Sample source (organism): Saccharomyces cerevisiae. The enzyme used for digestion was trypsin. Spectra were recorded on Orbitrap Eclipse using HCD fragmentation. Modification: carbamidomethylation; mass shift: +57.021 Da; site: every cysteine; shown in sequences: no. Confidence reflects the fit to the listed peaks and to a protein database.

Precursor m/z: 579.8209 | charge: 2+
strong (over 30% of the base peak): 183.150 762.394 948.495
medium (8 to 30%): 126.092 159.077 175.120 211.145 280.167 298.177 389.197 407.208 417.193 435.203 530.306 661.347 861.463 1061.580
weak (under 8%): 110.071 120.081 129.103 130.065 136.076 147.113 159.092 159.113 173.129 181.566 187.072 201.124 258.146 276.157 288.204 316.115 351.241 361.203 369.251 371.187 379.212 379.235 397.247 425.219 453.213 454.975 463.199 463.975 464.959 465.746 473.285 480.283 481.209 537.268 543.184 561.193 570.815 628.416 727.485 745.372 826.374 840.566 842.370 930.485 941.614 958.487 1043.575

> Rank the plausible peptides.
PLSVTMGNAIR
Est. probability: 99%

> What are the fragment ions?
LS-CO internal 173.129
y1+ 175.120
a2+ 183.150
LS internal 201.124
b2+ 211.145
b3-H2O+ 280.167
y2+ 288.204
b3+ 298.177
a4+ 369.251
b4-H2O+ 379.235
b4+ 397.247
y9-H2O++ 465.746
y4+ 473.285
b5-H2O+ 480.283
y5+ 530.306
prec-H2O++ 570.815
y6+ 661.347
y7-NH3+ 745.372
y7+ 762.394
y8+ 861.463
y9-H2O+ 930.485
y9+ 948.495
y10-H2O+ 1043.575
y10+ 1061.580

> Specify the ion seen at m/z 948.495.
m/z 948.495 is y9+: the last 9 residues (SVTMGNAIR), charge 1+.

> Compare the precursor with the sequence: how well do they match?
Taking 579.8186 as the calculated m/z, the error equals +3.9 ppm.

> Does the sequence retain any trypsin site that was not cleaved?
None were missed.

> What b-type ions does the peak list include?
b2, b3 and b4.